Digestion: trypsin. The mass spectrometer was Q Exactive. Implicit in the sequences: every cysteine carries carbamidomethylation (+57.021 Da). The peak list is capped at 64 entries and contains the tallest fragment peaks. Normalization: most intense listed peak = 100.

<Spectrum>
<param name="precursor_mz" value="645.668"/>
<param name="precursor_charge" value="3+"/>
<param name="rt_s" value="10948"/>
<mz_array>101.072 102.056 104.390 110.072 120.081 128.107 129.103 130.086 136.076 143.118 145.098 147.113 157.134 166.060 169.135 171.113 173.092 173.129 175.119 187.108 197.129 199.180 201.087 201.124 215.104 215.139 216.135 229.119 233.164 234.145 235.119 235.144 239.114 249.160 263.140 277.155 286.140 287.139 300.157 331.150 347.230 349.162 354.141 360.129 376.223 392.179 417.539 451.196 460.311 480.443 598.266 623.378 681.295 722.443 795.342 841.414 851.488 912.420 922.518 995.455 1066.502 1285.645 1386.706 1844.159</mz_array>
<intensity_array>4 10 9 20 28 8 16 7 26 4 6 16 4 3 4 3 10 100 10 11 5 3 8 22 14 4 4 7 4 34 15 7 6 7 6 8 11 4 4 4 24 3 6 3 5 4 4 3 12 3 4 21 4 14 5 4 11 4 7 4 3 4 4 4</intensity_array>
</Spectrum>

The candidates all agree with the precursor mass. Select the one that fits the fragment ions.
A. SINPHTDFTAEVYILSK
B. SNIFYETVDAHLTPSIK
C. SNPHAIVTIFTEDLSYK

A; SINPHTDFTAEVYILSK. Ion matches (b and y): 12 for A, 2 for B and 1 for C.

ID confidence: 0.99
Annotated peaks:
102.056 immonium E
110.072 immonium H
120.081 immonium F
129.103 y1-H2O
130.086 y1-NH3
136.076 immonium Y
145.098 internal TA-CO
147.113 y1
173.092 internal TA
173.129 a2
201.087 internal AE
201.124 b2
216.135 y2-H2O
229.119 internal EV
234.145 y2
235.119 internal PH
235.144 internal VY-CO
239.114 internal HT
249.160 internal YI-CO
263.140 internal VY
277.155 internal YI
300.157 internal AEV
347.230 y3
349.162 internal NPH
354.141 internal HTD
376.223 internal VYI
392.179 internal EVY
451.196 internal PHTD
460.311 y4
598.266 b11-H2O^2
623.378 y5
722.443 y6
851.488 y7
912.420 b8
922.518 y8
995.455 b9-H2O
1066.502 b10-H2O
1285.645 y11
1386.706 y12